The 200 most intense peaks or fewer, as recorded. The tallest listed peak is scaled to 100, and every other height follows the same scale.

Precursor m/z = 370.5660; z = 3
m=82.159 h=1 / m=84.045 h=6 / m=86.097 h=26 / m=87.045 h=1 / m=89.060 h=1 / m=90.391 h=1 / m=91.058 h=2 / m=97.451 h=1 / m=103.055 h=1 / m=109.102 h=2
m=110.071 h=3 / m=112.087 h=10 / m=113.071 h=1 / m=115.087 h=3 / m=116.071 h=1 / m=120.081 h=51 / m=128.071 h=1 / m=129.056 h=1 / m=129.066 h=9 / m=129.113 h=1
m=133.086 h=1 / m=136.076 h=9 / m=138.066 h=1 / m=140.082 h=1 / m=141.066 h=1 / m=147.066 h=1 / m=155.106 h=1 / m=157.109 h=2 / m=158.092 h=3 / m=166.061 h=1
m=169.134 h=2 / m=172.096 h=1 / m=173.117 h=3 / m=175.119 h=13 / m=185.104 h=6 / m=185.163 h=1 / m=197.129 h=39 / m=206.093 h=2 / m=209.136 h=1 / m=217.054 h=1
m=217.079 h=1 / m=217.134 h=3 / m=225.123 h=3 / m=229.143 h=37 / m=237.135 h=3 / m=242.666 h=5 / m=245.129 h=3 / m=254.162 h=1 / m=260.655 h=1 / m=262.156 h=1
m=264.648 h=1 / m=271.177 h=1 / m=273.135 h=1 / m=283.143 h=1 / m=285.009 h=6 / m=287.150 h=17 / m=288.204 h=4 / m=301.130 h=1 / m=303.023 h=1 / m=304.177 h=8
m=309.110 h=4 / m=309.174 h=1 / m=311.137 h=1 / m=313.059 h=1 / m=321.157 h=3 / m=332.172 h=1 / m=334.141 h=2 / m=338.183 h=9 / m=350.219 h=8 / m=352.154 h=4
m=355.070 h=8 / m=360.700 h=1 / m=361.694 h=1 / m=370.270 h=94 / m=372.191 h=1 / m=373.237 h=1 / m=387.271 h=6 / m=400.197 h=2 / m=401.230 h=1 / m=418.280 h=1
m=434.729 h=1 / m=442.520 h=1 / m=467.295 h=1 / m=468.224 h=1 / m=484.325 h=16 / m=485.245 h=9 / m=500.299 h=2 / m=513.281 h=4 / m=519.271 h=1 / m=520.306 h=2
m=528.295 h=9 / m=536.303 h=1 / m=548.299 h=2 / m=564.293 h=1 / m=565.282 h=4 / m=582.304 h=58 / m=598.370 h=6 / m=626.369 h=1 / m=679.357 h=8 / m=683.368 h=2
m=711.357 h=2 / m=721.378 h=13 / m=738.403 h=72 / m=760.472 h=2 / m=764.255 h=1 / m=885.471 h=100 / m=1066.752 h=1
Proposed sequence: IVHYIPVIR
Certainty: 0.99
Formula: C54H88N14O11
Theoretical neutral mass: 1108.6757 Da
Mass error: +0.4 ppm
Intensity explained: 16%
Neutral mass: 1108.676 Da
Fragment matches:
86.097	imm(L/I)
110.071	imm(H)
112.087	imm(R-NH3)
129.113	imm(R)
136.076	imm(Y)
157.109	y1-H2O
158.092	y1-NH3
175.119	y1
185.163	a2
242.666	y4^2
254.162	y6^3
271.177	y2-NH3
288.204	y2
350.219	b3
387.271	y3
467.295	y4-NH3
484.325	y4
513.281	b4
598.370	a5
626.369	b5
760.472	y6

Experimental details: The biological material was derived from Homo sapiens. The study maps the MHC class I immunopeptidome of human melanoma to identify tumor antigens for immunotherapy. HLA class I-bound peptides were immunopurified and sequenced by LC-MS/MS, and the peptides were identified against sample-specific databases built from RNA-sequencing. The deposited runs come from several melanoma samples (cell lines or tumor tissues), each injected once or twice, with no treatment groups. The sample: extract: MHC class I immunoprecipitated peptides. Digestion protocol: none (no protease). The experiment used orbitrap as its mass spectrometer.